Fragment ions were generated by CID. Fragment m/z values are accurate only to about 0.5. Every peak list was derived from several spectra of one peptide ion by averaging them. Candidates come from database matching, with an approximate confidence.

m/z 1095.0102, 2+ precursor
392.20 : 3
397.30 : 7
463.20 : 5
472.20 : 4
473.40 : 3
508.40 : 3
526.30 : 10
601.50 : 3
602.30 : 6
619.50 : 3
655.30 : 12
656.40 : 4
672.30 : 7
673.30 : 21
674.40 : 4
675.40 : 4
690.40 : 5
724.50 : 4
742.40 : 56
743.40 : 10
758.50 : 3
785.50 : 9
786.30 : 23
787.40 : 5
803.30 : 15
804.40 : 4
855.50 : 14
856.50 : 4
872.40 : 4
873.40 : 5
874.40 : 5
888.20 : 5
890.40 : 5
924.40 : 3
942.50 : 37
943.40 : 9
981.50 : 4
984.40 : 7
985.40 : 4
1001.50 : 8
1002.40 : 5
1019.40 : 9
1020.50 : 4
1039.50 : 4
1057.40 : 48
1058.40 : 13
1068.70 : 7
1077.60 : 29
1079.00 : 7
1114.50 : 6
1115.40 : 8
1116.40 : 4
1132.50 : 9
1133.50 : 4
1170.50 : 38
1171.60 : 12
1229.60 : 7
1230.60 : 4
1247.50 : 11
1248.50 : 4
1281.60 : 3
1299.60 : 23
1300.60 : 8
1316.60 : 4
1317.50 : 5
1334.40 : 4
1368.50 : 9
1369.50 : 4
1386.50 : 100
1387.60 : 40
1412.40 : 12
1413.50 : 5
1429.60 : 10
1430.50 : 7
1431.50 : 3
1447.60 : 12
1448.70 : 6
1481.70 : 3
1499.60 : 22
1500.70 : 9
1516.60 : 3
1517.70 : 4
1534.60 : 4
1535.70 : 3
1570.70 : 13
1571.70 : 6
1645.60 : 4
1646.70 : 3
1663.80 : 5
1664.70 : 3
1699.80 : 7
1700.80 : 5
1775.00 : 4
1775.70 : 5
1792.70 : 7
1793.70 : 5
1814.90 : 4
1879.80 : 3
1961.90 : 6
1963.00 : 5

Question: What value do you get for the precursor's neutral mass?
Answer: (m/z − 1.00728) × 2 = 2188.006 Da.

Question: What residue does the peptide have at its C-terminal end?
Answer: Lysine, written K.

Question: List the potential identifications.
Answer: QVFDEAISELDSLSEESYK
Probability: 99%

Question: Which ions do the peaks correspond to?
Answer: 1386.50 -> y12+, 742.40 -> y6+, 1057.40 -> y9+, 1387.60 -> y12+ iso1, 1170.50 -> y10+, 942.50 -> y8+, 786.30 -> b7-NH3+, 1299.60 -> y11+, 1499.60 -> y13+, 673.30 -> b6-NH3+, 803.30 -> b7+, 855.50 -> y7+, 1570.70 -> y14+, 1058.40 -> y9+ iso1, 655.30 -> y5+, 1171.60 -> y10+ iso1, 1447.60 -> b13+, 1247.50 -> b11+, 1429.60 -> b13-H2O+, 743.40 -> y6+ iso1, 526.30 -> y4+, 1500.70 -> y13+ iso1, 1368.50 -> y12-H2O+, 1132.50 -> b10+, 943.40 -> y8+ iso1, 1019.40 -> b9+, 785.50 -> b7-H2O+, 1300.60 -> y11+ iso1, 1001.50 -> b9-H2O+, 1115.40 -> b10-NH3+, 397.30 -> y3+, 672.30 -> b6-H2O+, 1699.80 -> y15+, 1229.60 -> b11-H2O+, 1792.70 -> b16+, 1961.90 -> y17+, 1571.70 -> y14+ iso1, 1114.50 -> b10-H2O+, 1448.70 -> b13+ iso1, 602.30 -> b5-NH3+, 690.40 -> b6+, 873.40 -> b8-NH3+, 787.40 -> b7-NH3+ iso1, 1775.70 -> b16-NH3+, 1317.50 -> b12-NH3+, 890.40 -> b8+, 1700.80 -> y15+ iso1, 1793.70 -> b16+ iso1, 1963.00 -> y17+ iso1, 1663.80 -> b15+, 472.20 -> b4-H2O+, 1534.60 -> b14+, 1814.90 -> y16+, 981.50 -> y17++, 1039.50 -> y9-H2O+, 1248.50 -> b11+ iso1, 674.40 -> b6-NH3+ iso1, 1517.70 -> b14-NH3+, 1645.60 -> b15-H2O+, 1116.40 -> b10-NH3+ iso1, 656.40 -> y5+ iso1, 856.50 -> y7+ iso1, 1020.50 -> b9+ iso1, 1316.60 -> b12-H2O+, 872.40 -> b8-H2O+, 1133.50 -> b10+ iso1, 804.40 -> b7+ iso1, 1281.60 -> y11-H2O+, 1516.60 -> b14-H2O+, 924.40 -> y8-H2O+, 1481.70 -> y13-H2O+, 1535.70 -> b14+ iso1, 1664.70 -> b15+ iso1, 1879.80 -> b17+

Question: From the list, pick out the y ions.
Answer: y3, y4, y5, y6, y7, y8, y9, y10, y11, y12, y13, y14, y15, y16 and y17.

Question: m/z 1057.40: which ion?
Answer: At m/z 1057.40: y9+, corresponding to the last 9 residues (DSLSEESYK), charge 1+.

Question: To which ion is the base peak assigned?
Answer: m/z 1386.50: y12+, the last 12 residues (SELDSLSEESYK), charge 1+.

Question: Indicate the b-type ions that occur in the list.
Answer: b6, b7, b8, b9, b10, b11, b13, b14, b15, b16 and b17.